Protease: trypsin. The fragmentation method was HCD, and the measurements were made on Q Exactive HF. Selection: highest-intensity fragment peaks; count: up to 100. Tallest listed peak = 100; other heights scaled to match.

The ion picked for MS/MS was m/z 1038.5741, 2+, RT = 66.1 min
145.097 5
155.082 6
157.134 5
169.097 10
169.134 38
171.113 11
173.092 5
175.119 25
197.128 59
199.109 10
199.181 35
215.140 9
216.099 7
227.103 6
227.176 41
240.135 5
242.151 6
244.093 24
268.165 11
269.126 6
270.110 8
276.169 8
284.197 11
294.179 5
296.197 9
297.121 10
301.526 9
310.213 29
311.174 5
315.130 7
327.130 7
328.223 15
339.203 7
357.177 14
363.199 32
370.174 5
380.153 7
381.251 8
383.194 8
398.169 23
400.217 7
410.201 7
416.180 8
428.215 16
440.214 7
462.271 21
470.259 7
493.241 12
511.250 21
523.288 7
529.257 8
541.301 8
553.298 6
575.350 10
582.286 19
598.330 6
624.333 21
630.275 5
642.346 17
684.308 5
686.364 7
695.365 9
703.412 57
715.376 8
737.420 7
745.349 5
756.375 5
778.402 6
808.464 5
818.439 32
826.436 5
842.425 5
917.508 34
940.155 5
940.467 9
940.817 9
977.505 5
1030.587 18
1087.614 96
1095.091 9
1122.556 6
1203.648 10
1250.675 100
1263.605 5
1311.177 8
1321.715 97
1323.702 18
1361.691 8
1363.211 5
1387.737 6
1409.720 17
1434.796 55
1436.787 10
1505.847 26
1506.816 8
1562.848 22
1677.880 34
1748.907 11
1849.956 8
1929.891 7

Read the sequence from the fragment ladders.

From precursor m/z 1038.5741 and charge 2+, the neutral mass comes to 2075.134 Da.

y ladder, read from the C-terminal end, beginning with water plus a proton (19.018):
y1 175.119: +156.101 = R
y2 276.169: +101.050 = T
y3 363.199: +87.030 = S
y4 462.271: +99.072 = V
y5 575.350: +113.079 = L/I
y6 703.412: +128.062 = Q
y7 818.439: +115.027 = D
y8 917.508: +99.069 = V
y9 1030.587: +113.079 = L/I
y10 1087.614: +57.027 = G
y11 1250.675: +163.061 = Y
y12 1321.715: +71.040 = A
y13 1434.796: +113.081 = L/I
y14 1505.847: +71.051 = A
y16 1677.880: +172.033 = a mass that would fit D + G
y17 1748.907: +71.027 = A
y18 1849.956: +101.049 = T
Spacing between the final y ion and MH+: 226.18 = maybe L/I + L/I

b ions read from the N-terminal end; the starting point is a proton (1.007):
b2 227.176: +226.169 = maybe L/I + L/I
b3 328.223: +101.047 = T
b? 642.346: +314.123 = a mass that would fit Q + W

Result: <gap 226.169>TA<gap 172.033>ALAYGLVDQLVSTR, incomplete where a mass is shown. Read L as L or I.

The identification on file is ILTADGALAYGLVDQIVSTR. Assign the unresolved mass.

226.169 = IL (calculated 226.168)
172.033 = DG (calculated 172.048)
The peptide's calculated mass is 2075.126 Da.

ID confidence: 0.99
Explained peaks: 145.097 = int(TA-CO); 155.082 = int(TA-H2O); 171.113 = int(GL); 173.092 = int(TA); 175.119 = y1; 197.128 = int(LT-H2O); 199.181 = a2; 215.140 = int(LT); 216.099 = int(DQ-CO); 227.176 = b2; 242.151 = int(QI); 244.093 = int(DQ); 276.169 = y2; 310.213 = b3-H2O; 315.130 = int(ADGA); 328.223 = b3; 357.177 = int(DQI); 363.199 = y3; 381.251 = b4-H2O; 462.271 = y4; 553.298 = b6-H2O; 575.350 = y5; 624.333 = b7-H2O; 642.346 = b7; 703.412 = y6; 737.420 = b8-H2O; 808.464 = b9-H2O; 818.439 = y7; 917.508 = y8; 1030.587 = y9; 1087.614 = y10; 1250.675 = y11; 1321.715 = y12; 1434.796 = y13; 1505.847 = y14; 1562.848 = y15; 1677.880 = y16; 1748.907 = y17; 1849.956 = y18